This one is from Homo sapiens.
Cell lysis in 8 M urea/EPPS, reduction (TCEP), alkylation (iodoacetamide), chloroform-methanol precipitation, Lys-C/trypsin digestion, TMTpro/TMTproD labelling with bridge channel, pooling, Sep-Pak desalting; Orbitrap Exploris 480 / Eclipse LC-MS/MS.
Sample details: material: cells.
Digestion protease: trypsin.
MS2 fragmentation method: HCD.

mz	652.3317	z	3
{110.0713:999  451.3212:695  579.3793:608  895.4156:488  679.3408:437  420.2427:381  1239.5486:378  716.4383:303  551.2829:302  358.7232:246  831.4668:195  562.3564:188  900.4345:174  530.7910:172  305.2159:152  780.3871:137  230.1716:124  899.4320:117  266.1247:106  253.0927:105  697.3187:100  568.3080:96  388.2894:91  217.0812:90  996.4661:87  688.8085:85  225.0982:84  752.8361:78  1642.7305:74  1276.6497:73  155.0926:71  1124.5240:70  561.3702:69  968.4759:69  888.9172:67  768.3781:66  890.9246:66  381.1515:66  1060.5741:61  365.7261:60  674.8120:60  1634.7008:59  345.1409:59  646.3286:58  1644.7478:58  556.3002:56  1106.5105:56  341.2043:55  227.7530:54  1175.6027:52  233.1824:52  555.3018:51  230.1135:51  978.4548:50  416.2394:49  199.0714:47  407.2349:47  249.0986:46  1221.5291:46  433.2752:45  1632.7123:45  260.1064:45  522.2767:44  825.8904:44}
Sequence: (tmtpro)-DMQTDTQDHQK(tmtpro), 0.99
Theoretical neutral mass: 1953.9711 Da; Error: +1.1 ppm; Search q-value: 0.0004; From protein: NCK-interacting protein with SH3 domain (NCKIPSD, Q9NZQ3); Protein positions: 490-500; Species: Homo sapiens; Observed mass: 1953.973 Da
Peak assignments:
110.0713  imm(H)
199.0714  internal TD-H2O
217.0812  internal TD
225.0982  internal DH-CO
230.1135  internal QT
253.0927  internal DH
260.1064  internal MQ
266.1247  internal HQ
305.2159  intact tag
345.1409  internal QTD
358.7232  y3++
381.1515  internal QDH
407.2349  y4-H2O++
416.2394  y4++
420.2427  b1
451.3212  y1
522.2767  y6-NH3++
530.7910  y6++
551.2829  b2
561.3702  y2-H2O
562.3564  y2-NH3
579.3793  y2
646.3286  p-H2O+++
679.3408  b3
688.8085  b9++
716.4383  y3
752.8361  b10++
768.3781  y10++
780.3871  b4
831.4668  y4
895.4156  b5
968.4759  a6
978.4548  b6-H2O
996.4661  b6
1060.5741  y6
1106.5105  b7-H2O
1124.5240  b7
1175.6027  y7
1239.5486  b8
1276.6497  y8